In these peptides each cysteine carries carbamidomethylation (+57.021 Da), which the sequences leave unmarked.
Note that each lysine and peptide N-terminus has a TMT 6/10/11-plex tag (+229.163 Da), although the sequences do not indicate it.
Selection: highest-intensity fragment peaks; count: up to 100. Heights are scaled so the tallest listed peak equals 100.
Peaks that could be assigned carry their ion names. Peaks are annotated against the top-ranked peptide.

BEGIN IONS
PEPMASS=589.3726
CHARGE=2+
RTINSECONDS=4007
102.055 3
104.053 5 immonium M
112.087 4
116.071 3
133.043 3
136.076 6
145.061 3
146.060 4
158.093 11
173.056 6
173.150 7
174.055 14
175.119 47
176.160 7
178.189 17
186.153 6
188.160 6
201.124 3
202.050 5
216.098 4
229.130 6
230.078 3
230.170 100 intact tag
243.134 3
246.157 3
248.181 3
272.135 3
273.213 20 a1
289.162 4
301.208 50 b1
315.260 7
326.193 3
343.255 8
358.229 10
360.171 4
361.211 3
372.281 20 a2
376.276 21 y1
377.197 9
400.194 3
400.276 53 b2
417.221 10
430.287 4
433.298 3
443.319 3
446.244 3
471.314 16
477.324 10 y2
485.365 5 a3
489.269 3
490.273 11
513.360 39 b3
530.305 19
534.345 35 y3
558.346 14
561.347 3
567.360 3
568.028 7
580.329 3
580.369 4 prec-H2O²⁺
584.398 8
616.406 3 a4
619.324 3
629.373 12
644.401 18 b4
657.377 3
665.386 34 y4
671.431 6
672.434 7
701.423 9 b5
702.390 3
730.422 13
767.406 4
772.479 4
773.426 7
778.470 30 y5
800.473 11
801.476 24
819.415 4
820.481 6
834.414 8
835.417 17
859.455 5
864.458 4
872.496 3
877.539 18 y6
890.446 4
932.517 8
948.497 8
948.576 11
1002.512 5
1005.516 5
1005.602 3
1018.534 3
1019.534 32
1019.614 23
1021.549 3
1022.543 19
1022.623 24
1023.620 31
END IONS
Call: AVLMGTK, very strong, 98%
Molecular formula: C47[13C]8H98N10[15N]2O13S
Calculated mass: 1176.7306 Da
Share of listed intensity explained: 42%
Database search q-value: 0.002
Taxon: Homo sapiens
Observed mass: 1176.731 Da
Probably mixed in: ISQLEMAR (2+), giving y1 175.119, y2 246.157, y3 377.197, b2 430.287, b3 558.346, y5 619.324, b4 671.431, b5 800.473, y7 834.414

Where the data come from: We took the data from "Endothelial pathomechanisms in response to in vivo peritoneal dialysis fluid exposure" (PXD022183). The sample under study is from Homo sapiens. Proteolysis: trypsin. Instrument: Q Exactive; fragmentation: HCD.